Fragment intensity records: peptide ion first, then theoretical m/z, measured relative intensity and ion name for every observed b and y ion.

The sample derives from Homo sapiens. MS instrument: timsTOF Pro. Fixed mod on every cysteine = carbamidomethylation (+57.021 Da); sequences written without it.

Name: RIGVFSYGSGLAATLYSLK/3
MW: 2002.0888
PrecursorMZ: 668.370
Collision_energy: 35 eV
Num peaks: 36
260.1969 25 y2
327.2139 19 b3
330.6950 23 b6^2+
347.2289 28 y3
362.7156 34 y6^2+
398.2342 18 y7^2+
412.2267 21 b7^2+
426.2823 21 b4
440.7374 17 b8^2+
484.2534 36 b9^2+
490.2948 28 y9^2+
510.2922 80 y4
512.7642 28 b10^2+
518.8055 23 y10^2+
562.3215 33 y11^2+
569.3062 20 b11^2+
573.3508 65 b5
590.8323 15 y12^2+
604.8248 29 b12^2+
623.3763 33 y5
660.3828 71 b6
690.8671 9 b14^2+
724.4240 51 y6
795.4611 29 y7
823.4461 24 b7
866.4982 100 y8
880.4676 24 b8
967.4996 26 b9
979.5823 17 y9
1024.5210 56 b10
1036.6038 17 y10
1123.6357 16 y11
1137.6051 7 b11
1180.6572 16 y12
1208.6422 13 b12
1279.6793 20 b13

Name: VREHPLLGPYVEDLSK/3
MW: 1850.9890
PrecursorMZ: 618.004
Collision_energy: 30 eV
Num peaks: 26
347.2289 31 y3
366.7112 28 b6^2+
385.2194 22 b3
423.2532 49 b7^2+
451.7640 37 b8^2+
462.2558 36 y4
475.7451 35 y8^2+
504.2558 40 y9^2+
522.2783 100 b4
581.8220 22 b10^2+
591.2985 41 y5
617.3399 45 y11^2+
619.3311 26 b5
631.3562 26 b11^2+
665.8663 17 y12^2+
690.3668 36 y6
732.4152 29 b6
753.3910 23 b13^2+
845.4992 25 b7
853.4302 41 y7
853.4490 25 b15^2+
902.5207 26 b8
950.4829 12 y8
1007.5044 24 y9
1120.5885 23 y10
1233.6725 10 y11

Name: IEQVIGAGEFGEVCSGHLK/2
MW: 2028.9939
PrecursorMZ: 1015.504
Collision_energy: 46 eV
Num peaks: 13
243.1339 100 b2
371.1925 53 b3
470.2609 56 b4
541.3093 45 y5
583.3450 28 b5
701.3399 38 y6
711.4036 58 b7
768.4250 60 b8
986.4724 27 y9
1133.5408 36 y10
1230.6001 64 b12
1319.6049 73 y12
1447.6635 11 y14

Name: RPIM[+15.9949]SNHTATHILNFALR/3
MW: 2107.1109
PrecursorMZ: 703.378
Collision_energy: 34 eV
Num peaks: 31
359.2401 23 y3
426.7109 42 b7^2+
477.2347 49 b8^2+
492.2929 46 y8^2+
506.3085 36 y4
512.7533 36 b9^2+
514.2806 43 b4
542.8167 33 y9^2+
563.2771 44 b10^2+
578.3353 19 y10^2+
601.3126 7 b5
620.3515 13 y5
628.8591 48 y11^2+
631.8066 52 b11^2+
688.3486 56 b12^2+
697.3886 61 y12^2+
715.3556 15 b6
733.4355 100 y6
744.8906 29 b13^2+
797.9261 31 y14^2+
846.5196 41 y7
852.4145 5 b7
875.4463 39 b15^2+
910.9648 40 b16^2+
953.4622 23 b8
976.5122 30 y17^2+
983.5785 29 y8
1024.4993 16 b9
1084.6262 34 y9
1125.5470 5 b10
1155.6633 13 y10

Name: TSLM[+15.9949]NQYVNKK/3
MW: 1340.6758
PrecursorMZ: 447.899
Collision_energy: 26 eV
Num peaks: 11
389.2507 58 y3
447.2456 64 y7^2+
488.3191 84 y4
520.7633 88 y8^2+
563.2494 72 b5
577.3054 88 y9^2+
620.8214 100 y10^2+
651.3824 13 y5
691.3079 42 b6
893.4839 12 y7
1067.4827 54 b9

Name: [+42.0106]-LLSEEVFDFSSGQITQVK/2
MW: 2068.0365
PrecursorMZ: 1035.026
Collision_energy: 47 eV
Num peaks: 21
269.1860 44 b2
356.2180 31 b3
374.2398 53 y3
475.2875 33 y4
485.2606 40 b4
588.3715 31 y5
614.3032 100 b5
713.3716 44 b6
716.4301 29 y6
773.4516 36 y7
860.4400 11 b7
860.4836 28 y8
947.5156 27 y9
975.4670 24 b8
1094.5841 23 y10
1122.5354 18 b9
1209.5674 13 b10
1209.6110 29 y11
1356.6794 23 y12
1455.7478 16 y13
1584.7904 12 y14

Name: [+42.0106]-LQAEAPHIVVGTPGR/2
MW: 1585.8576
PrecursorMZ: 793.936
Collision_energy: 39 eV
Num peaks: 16
284.1605 84 b2
329.1932 51 y3
355.1976 100 b3
484.2402 52 b4
487.2623 56 y5
555.2773 57 b5
586.3307 47 y6
652.3301 6 b6
685.3992 67 y7
789.3890 33 b7
798.4832 7 y8
902.4730 16 b8
1001.5414 38 b9
1032.5948 28 y10
1103.6320 9 y11
1303.7117 13 y13

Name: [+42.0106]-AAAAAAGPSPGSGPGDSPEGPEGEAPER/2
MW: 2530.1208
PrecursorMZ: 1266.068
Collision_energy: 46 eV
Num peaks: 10
327.1663 100 b4
398.2034 55 b5
401.2143 62 y3
469.2405 96 b6
472.2514 49 y4
526.2620 63 b7
658.3155 70 y6
710.3468 42 b9
941.4323 36 y9
1167.5277 72 y11

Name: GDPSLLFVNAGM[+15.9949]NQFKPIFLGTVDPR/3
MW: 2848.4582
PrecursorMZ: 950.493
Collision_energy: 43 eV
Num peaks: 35
270.1085 2 b3
272.1717 100 y2
357.1405 16 b4
387.1987 11 y3
470.2245 40 b5
486.2671 14 y4
557.8164 11 y10^2+
583.3086 45 b6
587.3148 15 y5
621.8639 18 y11^2+
644.3362 6 y6
695.3981 17 y12^2+
730.3770 12 b7
757.4203 6 y7
816.4489 14 y14^2+
829.4454 11 b8
889.9666 20 y15^2+
904.4887 10 y8
918.4773 29 y16^2+
943.4883 3 b9
953.9958 7 y17^2+
1011.0173 17 y18^2+
1014.5255 8 b10
1017.5728 9 y9
1047.0299 2 b19^2+
1060.5515 17 y19^2+
1114.6255 17 y10
1132.0826 13 b21^2+
1134.0857 25 y20^2+
1190.6277 20 y21^2+
1242.7205 5 y11
1247.1698 9 y22^2+
1290.6858 11 y23^2+
1339.2122 12 y24^2+
1460.6838 5 b14

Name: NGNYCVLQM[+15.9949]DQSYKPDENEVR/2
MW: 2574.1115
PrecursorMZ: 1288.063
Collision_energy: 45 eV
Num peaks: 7
449.1779 77 b4
517.2729 14 y4
646.3155 100 y5
821.3610 24 b7
858.3952 45 y7
986.4902 58 y8
1211.4819 13 b10

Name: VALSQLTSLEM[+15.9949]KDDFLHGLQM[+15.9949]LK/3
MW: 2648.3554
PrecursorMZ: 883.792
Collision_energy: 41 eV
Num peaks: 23
268.1490 38 y4^2+
407.2323 44 y3
421.7313 21 y7^2+
499.2875 53 b5
551.8075 63 y9^2+
609.3210 63 y10^2+
612.3715 11 b6
648.3749 24 y5
659.3578 64 b12^2+
666.8345 90 y11^2+
705.3964 43 y6
713.4192 18 b7
730.8820 53 y12^2+
842.4553 42 y7
925.4630 28 y15^2+
955.5394 40 y8
968.9790 85 y16^2+
972.9904 53 b17^2+
1019.5028 12 y17^2+
1076.0448 100 y18^2+
1102.6078 10 y9
1140.0741 35 y19^2+
1183.5902 19 y20^2+